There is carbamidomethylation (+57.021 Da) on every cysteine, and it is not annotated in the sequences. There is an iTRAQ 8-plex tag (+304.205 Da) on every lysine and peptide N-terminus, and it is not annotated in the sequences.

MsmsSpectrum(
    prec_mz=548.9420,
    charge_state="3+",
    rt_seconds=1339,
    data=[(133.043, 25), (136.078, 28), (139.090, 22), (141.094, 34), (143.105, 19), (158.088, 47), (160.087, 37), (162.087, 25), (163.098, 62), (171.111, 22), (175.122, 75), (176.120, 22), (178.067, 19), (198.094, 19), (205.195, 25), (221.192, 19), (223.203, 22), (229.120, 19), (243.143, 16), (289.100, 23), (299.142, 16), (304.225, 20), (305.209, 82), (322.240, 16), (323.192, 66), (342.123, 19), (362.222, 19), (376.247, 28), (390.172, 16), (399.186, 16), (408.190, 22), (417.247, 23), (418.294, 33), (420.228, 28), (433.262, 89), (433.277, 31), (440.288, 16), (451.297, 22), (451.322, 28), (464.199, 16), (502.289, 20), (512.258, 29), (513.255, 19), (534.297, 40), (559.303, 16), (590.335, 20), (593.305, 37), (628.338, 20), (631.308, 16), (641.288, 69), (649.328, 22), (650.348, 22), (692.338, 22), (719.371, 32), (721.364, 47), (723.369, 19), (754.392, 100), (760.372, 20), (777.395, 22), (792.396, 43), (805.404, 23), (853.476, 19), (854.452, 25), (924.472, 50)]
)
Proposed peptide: QCQAVIESSYR
Chance of being right: 98%
Could also be: none close
Modified residues: only the fixed ones; Molecular formula: C62[13C]7H113N20[15N]O23S; Calculated mass: 1643.8244 Da; Error: -12.3 ppm; Source protein: Carnitine O-palmitoyltransferase 1, muscle isoform (CPT1B, A0ABI7Z9M6); Measured neutral mass: 1643.804 Da; Residues whose order the peaks leave open: V5-I6, E7-Y10
Peak identities:
133.043	imm C(cam)
136.078	imm Y
175.122	y1+
408.190	y3-NH3+
433.277	b1+
593.305	b2+
641.288	y5+
721.364	b3+
792.396	b4+
924.472	y8+

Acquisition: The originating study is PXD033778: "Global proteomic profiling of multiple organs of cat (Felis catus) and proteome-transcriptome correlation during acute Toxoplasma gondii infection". The sample is from Felis catus. Conditions of this sample: time: 7 days post-infection. Proteins were cut into peptides with trypsin. Spectrometer: TripleTOF 5600.